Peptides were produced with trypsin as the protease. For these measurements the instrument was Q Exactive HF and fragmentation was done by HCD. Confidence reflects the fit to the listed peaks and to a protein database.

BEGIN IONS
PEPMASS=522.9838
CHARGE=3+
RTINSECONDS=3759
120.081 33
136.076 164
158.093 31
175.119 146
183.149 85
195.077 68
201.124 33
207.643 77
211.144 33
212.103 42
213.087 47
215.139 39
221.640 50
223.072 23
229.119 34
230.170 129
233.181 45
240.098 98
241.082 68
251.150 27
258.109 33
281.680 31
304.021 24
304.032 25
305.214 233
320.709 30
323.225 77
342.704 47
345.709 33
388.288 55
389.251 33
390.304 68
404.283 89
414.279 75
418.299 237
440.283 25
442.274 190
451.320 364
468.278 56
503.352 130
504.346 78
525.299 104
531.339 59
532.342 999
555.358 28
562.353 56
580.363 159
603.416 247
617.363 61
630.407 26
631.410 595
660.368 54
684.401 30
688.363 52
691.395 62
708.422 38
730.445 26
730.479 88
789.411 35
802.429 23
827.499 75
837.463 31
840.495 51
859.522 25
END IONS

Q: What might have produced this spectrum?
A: (+304.21)-LNVVEQEK(+304.21)
Confidence: 0.99
Could also be: -

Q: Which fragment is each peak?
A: 201.124 VE-CO internal, 229.119 VE internal, 240.098 EQ-H2O internal, 258.109 EQ internal, 281.680 y2-H2O^2, 305.214 whole tag, 345.709 y3-H2O^2, 390.304 a1, 418.299 b1, 451.320 y1, 504.346 a2, 532.342 b2, 562.353 y2-H2O, 580.363 y2, 603.416 a3, 631.410 b3, 691.395 y3-NH3, 708.422 y3, 730.479 b4, 837.463 y4, 859.522 b5